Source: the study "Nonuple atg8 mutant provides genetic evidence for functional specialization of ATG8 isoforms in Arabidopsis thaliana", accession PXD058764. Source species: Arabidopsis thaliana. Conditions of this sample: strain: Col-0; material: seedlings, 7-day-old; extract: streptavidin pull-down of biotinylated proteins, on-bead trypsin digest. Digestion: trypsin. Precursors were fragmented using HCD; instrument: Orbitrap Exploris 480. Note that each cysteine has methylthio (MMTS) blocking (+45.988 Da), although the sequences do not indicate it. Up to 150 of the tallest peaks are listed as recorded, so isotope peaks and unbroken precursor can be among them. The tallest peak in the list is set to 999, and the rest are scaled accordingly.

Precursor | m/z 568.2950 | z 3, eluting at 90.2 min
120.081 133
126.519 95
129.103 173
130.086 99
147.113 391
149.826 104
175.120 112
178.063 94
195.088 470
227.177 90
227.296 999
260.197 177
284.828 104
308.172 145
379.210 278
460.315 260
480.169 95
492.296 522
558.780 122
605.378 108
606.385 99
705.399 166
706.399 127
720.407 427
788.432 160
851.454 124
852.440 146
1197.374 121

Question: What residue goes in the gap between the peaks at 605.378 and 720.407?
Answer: The gap amounts to 115.029; the matching residue is aspartate (D) at residue mass 115.027.

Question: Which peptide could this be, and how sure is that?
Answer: GHLALLDMM[Oxidation]NMSLIK [very likely]

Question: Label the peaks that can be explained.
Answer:
492.296,b5
195.088,b2
720.407,b7
147.113,y1
379.210,b4
460.315,y4
260.197,y2
129.103,y1-H2O
705.399,y6
788.432,y7-CH4SO
852.440,y7
308.172,b3
706.399,y6 iso1
851.454,b8
605.378,b6
130.086,y1-NH3
227.177,int. LL

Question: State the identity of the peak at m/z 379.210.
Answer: The ion observed at m/z 379.210 is b4. It represents the first 4 residues (GHLA), charge 1+.

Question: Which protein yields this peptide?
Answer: non-specific serine/threonine protein kinase (AT9943_LOCUS10631, A0A7G2EMW4), residues 144 to 158; number of other genes with the same peptide: 2.

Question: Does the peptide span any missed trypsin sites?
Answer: There are none.